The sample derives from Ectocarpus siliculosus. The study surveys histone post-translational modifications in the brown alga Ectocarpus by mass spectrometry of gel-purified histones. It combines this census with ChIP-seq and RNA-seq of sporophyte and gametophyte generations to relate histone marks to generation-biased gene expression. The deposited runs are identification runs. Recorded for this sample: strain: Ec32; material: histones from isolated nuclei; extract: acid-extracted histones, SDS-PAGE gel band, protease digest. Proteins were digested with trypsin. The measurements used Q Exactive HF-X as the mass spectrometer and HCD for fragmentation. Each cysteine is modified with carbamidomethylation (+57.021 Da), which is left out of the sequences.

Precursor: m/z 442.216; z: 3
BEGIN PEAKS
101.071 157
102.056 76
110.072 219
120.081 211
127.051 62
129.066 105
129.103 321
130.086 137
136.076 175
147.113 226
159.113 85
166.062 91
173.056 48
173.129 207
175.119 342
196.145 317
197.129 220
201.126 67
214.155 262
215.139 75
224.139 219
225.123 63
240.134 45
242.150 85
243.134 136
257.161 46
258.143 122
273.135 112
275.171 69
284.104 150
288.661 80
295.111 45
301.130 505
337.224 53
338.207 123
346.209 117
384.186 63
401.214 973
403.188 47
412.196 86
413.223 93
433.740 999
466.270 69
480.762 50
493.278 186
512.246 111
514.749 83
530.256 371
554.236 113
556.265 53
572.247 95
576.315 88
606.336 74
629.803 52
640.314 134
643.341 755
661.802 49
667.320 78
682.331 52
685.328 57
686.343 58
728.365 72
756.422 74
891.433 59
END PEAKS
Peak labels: 147.113 = y1 +K | 275.171 = y2 +Q | 346.209 = y3 +A | 493.278 = y4 +F | 640.314 = y5 +M[Oxidation] | 301.130 = b2 +YH | 572.247 = b5 +PSS | 685.328 = b6 +I | 129.103 = y1-H2O | 130.086 = y1-NH3 | 257.161 = y2-H2O | 258.143 = y2-NH3 | 576.315 = y5-CH4SO | 554.236 = b5-H2O | 667.320 = b6-H2O | 273.135 = a2 | 101.071 = imm. Q | 110.072 = imm. H | 120.081 = imm. F | 136.076 = imm. Y
Best hit: YHPSSIM[Oxidation]FAQK (0.99)
Chemical formula: C60H89N15O17S; Calculated monoisotopic mass: 1323.6282 Da; Bonds covered: 7 of 10; Observed mass: 1323.626 Da
Probably co-isolated: QLLEPER (2+, m/z 442.75): 175.119 = y1 | 242.150 = b2 | 401.214 = y3 | 530.256 = y4 | 643.341 = y5 | 756.422 = y6